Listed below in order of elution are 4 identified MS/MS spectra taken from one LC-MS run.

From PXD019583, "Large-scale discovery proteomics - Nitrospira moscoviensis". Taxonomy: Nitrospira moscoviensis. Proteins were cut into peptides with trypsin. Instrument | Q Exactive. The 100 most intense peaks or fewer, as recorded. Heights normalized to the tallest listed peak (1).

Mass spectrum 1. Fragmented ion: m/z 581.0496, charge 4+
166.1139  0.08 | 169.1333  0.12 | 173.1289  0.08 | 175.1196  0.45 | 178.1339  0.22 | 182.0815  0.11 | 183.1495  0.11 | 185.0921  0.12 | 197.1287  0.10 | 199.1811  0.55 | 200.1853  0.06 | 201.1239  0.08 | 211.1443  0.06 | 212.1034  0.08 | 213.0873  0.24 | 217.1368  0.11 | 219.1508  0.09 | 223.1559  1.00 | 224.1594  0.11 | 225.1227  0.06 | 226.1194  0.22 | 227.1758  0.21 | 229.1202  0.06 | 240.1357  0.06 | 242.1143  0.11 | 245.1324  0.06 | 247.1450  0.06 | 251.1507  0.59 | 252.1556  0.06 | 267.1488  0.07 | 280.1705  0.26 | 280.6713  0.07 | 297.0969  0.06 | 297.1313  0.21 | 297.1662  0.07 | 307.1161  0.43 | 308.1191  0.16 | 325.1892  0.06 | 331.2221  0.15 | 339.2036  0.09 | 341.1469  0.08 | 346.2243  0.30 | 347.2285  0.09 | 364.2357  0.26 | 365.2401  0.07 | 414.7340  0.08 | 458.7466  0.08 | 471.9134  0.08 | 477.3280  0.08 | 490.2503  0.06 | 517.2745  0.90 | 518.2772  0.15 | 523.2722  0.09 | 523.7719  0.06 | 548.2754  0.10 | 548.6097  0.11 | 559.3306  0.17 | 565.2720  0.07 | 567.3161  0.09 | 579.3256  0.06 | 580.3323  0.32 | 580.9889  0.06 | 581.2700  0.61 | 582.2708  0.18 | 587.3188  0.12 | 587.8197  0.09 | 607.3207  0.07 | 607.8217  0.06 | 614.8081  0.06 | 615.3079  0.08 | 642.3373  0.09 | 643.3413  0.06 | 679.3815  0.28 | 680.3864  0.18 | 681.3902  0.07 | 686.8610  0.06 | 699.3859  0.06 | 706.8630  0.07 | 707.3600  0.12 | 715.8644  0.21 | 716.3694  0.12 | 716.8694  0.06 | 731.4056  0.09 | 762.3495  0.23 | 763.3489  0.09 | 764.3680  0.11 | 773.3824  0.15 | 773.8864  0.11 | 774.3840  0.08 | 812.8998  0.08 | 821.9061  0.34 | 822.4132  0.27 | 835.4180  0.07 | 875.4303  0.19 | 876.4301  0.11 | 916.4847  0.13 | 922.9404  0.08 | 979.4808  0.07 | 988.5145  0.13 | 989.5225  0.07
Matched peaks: 175.1196 y(1)+, 331.2221 y(2)+, 166.1139 y(2)++, 559.3306 y(4)+, 280.1705 y(4)++, 916.4847 y(7)+, 458.7466 y(7)++, 523.2722 y(8)++, 587.3188 y(9)++, 715.8644 y(11)++, 773.3824 y(12)++, 821.9061 y(13)++, 548.2754 y(13)+++, 922.9404 y(15)++, 979.4808 y(16)++, 251.1507 b(2)+, 364.2357 b(3)+, 679.3815 b(6)+, 642.3373 y(10)-H2O++, 706.8630 y(11)-H2O++, 707.3600 y(11)-NH3++, 764.3680 y(12)-H2O++, 812.8998 y(13)-H2O++, 346.2243 b(3)-H2O+, 223.1559 a(2)+, 173.1289 int LS-CO, 185.0921 int DP-CO, 199.1811 int II-CO, 201.1239 int LS, 213.0873 int DP, 227.1758 int II, 229.1202 int VE, 200.1853 int II-CO 13C, 224.1594 a(2)+ 13C, 252.1556 b(2)+ 13C, 280.6713 y(4)++ 13C, 347.2285 b(3)-H2O+ 13C, 365.2401 b(3)+ 13C, 523.7719 y(8)++ 13C, 548.6097 y(13)+++ 13C, 587.8197 y(9)++ 13C, 680.3864 b(6)+ 13C, 681.3902 b(6)+ 13C2, 716.3694 y(11)++ 13C, 716.8694 y(11)++ 13C2, 773.8864 y(12)++ 13C, 774.3840 y(12)++ 13C2, 822.4132 y(13)++ 13C
Top hit: HIILSDPDEQKELEDVERR
Certainty: firm
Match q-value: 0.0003; Protein match: DNA-directed RNA polymerase subunit beta (rpoB, A0A0K2GAJ6)

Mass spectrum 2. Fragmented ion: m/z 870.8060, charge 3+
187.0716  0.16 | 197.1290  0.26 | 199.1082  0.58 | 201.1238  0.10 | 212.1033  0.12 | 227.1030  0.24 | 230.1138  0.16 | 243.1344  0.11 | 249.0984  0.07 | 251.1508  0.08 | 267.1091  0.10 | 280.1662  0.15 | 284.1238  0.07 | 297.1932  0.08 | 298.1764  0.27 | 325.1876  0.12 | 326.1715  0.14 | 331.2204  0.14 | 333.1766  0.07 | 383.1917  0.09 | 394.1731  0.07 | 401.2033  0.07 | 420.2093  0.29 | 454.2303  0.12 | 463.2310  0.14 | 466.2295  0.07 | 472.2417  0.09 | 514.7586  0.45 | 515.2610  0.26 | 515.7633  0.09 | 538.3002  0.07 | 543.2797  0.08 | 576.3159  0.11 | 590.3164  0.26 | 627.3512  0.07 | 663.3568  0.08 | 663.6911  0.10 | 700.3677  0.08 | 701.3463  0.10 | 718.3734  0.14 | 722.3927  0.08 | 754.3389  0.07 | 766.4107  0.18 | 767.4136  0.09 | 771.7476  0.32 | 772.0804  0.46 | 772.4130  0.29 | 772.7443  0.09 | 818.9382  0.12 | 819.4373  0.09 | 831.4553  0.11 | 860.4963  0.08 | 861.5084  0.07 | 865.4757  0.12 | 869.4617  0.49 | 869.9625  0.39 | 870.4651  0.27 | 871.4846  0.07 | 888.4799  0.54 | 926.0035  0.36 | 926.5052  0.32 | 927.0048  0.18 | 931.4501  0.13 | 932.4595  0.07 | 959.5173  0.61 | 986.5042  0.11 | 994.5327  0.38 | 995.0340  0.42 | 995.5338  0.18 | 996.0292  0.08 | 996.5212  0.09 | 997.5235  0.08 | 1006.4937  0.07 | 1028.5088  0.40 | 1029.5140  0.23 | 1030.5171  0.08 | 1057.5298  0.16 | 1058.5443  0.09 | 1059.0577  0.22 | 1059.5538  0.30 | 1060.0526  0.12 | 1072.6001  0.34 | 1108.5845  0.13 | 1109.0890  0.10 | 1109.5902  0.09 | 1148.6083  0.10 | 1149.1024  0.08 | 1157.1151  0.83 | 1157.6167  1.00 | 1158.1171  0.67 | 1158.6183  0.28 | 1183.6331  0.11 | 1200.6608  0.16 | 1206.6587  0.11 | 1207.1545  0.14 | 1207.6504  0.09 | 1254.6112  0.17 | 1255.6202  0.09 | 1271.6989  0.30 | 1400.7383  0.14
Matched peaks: 331.2204 y(2)+, 818.9382 y(14)++, 926.0035 y(16)++, 994.5327 y(17)++, 1059.0577 y(18)++, 1108.5845 y(19)++, 1157.1151 y(20)++, 771.7476 y(20)+++, 1206.6587 y(21)++, 199.1082 b(2)+, 298.1764 b(3)+, 1006.4937 y(8)-NH3+, 766.4107 y(13)-H2O++, 280.1662 b(3)-H2O+, 326.1715 int PVE, 401.2033 int ITGE, 463.2310 int PVEH, 576.3159 int PVEHL, 772.0804 y(20)+++ 13C, 772.4130 y(20)+++ 13C2, 772.7443 y(20)+++ 13C3, 819.4373 y(14)++ 13C, 926.5052 y(16)++ 13C, 927.0048 y(16)++ 13C2, 995.0340 y(17)++ 13C, 995.5338 y(17)++ 13C2, 996.0292 y(17)++ 13C3, 1059.5538 y(18)++ 13C, 1060.0526 y(18)++ 13C2, 1109.0890 y(19)++ 13C, 1109.5902 y(19)++ 13C2, 1157.6167 y(20)++ 13C, 1158.1171 y(20)++ 13C2, 1158.6183 y(20)++ 13C3, 1207.1545 y(21)++ 13C, 1207.6504 y(21)++ 13C2
Top hit: TPVPVEHLTSSVQVITGEYIERR
Certainty: firm
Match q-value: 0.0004; Protein match: Putative Vitamin B12 transporter BtuB (NITMOv2_1830, A0A0K2GBC1)

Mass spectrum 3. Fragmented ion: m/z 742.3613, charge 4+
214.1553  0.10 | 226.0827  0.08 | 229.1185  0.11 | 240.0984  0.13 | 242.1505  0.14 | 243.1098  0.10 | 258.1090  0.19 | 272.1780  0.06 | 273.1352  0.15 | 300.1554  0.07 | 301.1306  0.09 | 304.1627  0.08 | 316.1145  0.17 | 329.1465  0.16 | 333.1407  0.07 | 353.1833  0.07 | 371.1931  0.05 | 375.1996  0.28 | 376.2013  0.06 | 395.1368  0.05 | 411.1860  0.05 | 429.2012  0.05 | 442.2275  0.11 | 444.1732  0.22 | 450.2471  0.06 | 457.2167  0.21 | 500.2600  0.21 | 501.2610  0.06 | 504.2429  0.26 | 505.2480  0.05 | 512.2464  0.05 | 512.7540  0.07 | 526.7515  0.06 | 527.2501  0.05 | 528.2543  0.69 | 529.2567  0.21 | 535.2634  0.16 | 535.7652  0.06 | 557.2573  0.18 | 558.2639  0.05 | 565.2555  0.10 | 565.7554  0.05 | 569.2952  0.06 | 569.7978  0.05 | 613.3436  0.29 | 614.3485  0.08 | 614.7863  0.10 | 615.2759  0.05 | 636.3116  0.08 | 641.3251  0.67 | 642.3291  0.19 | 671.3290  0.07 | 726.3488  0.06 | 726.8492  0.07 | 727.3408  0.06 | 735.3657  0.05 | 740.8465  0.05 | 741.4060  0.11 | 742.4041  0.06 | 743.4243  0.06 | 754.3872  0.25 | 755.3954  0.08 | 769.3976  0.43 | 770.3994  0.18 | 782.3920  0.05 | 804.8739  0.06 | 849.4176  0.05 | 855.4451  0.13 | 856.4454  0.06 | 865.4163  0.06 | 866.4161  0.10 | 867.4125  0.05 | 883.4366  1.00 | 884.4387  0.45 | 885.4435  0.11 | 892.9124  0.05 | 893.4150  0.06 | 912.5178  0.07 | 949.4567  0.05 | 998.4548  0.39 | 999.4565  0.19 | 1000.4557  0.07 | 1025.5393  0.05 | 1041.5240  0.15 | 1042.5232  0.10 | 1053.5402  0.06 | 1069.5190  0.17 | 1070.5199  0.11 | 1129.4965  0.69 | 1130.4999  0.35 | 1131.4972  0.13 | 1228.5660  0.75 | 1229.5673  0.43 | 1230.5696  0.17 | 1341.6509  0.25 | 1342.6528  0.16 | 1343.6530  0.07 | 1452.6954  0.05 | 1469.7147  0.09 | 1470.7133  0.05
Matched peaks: 304.1627 y(2)+, 375.1996 y(3)+, 504.2429 y(4)+, 754.3872 y(6)+, 998.4548 y(8)+, 1129.4965 y(9)+, 565.2555 y(9)++, 1228.5660 y(10)+, 614.7863 y(10)++, 1341.6509 y(11)+, 671.3290 y(11)++, 1469.7147 y(12)+, 735.3657 y(12)++, 892.9124 y(15)++, 949.4567 y(16)++, 457.2167 b(4)+, 528.2543 b(5)+, 769.3976 b(7)+, 883.4366 b(8)+, 442.2275 b(8)++, 1069.5190 b(9)+, 535.2634 b(9)++, 1452.6954 y(12)-NH3+, 726.3488 y(12)-H2O++, 726.8492 y(12)-NH3++, 866.4161 b(8)-NH3+, 526.7515 b(9)-NH3++, 804.8739 b(14)-NH3++, 500.2600 a(5)+, 741.4060 a(7)+, 855.4451 a(8)+, 1041.5240 a(9)+, 214.1553 int LQ-CO, 229.1185 int LD, 240.0984 int EQ-H2O, 242.1505 int LQ, 243.1098 int QN, 258.1090 int EQ, 273.1352 int NW-CO, 300.1554 int LDA, 301.1306 int NW, 316.1145 int DAE, 329.1465 int AEQ, 353.1833 int EQI-H2O, 371.1931 int EQI, 429.2012 int LDAE, 444.1732 int DAEQ, 376.2013 y(3)+ 13C, 501.2610 a(5)+ 13C, 505.2480 y(4)+ 13C, 527.2501 b(9)-NH3++ 13C, 529.2567 b(5)+ 13C, 535.7652 b(9)++ 13C, 565.7554 y(9)++ 13C, 742.4041 a(7)+ 13C, 755.3954 y(6)+ 13C, 770.3994 b(7)+ 13C, 856.4454 a(8)+ 13C, 867.4125 b(8)-NH3+ 13C, 884.4387 b(8)+ 13C, 885.4435 b(8)+ 13C2, 893.4150 y(15)++ 13C, 999.4565 y(8)+ 13C, 1000.4557 y(8)+ 13C2, 1042.5232 a(9)+ 13C, 1070.5199 b(9)+ 13C, 1130.4999 y(9)+ 13C, 1131.4972 y(9)+ 13C2, 1229.5673 y(10)+ 13C, 1230.5696 y(10)+ 13C2, 1342.6528 y(11)+ 13C, 1343.6530 y(11)+ 13C2, 1470.7133 y(12)+ 13C
Top hit: RDGQALQNWLDAEQIVMDEIHEARE
Certainty: firm
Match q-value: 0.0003; Protein match: DUF2934 domain-containing protein (NITMOv2_3827, A0A0K2GGZ9)

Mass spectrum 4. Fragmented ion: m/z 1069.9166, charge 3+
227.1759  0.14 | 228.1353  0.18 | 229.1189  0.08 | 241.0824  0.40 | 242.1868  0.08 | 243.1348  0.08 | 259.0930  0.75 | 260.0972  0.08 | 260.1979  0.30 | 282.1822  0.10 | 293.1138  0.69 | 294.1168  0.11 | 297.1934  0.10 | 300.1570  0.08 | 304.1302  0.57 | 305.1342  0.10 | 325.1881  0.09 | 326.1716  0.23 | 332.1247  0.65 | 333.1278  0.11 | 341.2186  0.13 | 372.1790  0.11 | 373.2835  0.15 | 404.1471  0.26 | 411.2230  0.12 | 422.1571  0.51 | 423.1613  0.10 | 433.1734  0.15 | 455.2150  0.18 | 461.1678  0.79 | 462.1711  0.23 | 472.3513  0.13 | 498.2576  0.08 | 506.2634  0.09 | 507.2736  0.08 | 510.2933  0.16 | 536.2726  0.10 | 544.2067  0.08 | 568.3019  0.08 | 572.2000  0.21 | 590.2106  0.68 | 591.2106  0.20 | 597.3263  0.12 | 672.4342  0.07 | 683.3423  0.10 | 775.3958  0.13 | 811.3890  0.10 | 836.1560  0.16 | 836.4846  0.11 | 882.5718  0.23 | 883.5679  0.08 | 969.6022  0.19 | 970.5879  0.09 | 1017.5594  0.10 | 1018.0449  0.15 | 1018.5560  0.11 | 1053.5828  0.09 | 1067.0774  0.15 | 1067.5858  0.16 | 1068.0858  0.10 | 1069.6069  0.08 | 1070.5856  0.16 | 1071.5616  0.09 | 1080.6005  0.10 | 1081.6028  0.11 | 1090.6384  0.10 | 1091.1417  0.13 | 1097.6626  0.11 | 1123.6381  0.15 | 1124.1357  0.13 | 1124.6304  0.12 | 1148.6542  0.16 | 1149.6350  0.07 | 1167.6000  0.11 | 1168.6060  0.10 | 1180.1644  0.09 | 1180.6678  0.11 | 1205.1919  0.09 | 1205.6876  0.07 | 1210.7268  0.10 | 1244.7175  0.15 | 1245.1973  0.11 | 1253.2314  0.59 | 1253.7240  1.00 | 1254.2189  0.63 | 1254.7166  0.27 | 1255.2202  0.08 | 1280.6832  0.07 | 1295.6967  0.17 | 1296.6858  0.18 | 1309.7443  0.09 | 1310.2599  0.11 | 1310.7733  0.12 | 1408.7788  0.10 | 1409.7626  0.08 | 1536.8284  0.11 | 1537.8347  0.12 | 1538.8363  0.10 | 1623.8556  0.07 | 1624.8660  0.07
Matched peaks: 260.1979 y(2)+, 373.2835 y(3)+, 472.3513 y(4)+, 672.4342 y(6)+, 882.5718 y(8)+, 969.6022 y(9)+, 1097.6626 y(10)+, 1090.6384 y(19)++, 1253.2314 y(22)++, 332.1247 b(3)+, 461.1678 b(4)+, 590.2106 b(5)+, 242.1868 y(2)-H2O+, 1244.7175 y(22)-NH3++, 572.2000 b(5)-H2O+, 304.1302 a(3)+, 433.1734 a(4)+, 282.1822 int PLA, 300.1570 int AEV, 326.1716 int PLD, 372.1790 int EEL, 404.1471 int YEE-H2O, 411.2230 int PLAE, 422.1571 int YEE, 455.2150 int PLDE, 510.2933 int PLAEV, 568.3019 int PLDEL, 305.1342 a(3)+ 13C, 333.1278 b(3)+ 13C, 423.1613 int YEE 13C, 462.1711 b(4)+ 13C, 591.2106 b(5)+ 13C, 883.5679 y(8)+ 13C, 1091.1417 y(19)++ 13C, 1253.7240 y(22)++ 13C, 1254.2189 y(22)++ 13C2, 1254.7166 y(22)++ 13C3
Top hit: (-17.03)-QGYEELPLDELQDRLSKLQSPLAEVILK
Certainty: firm
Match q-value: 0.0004; Protein match: Uncharacterized protein (NITMOv2_3174, A0A0K2GF39)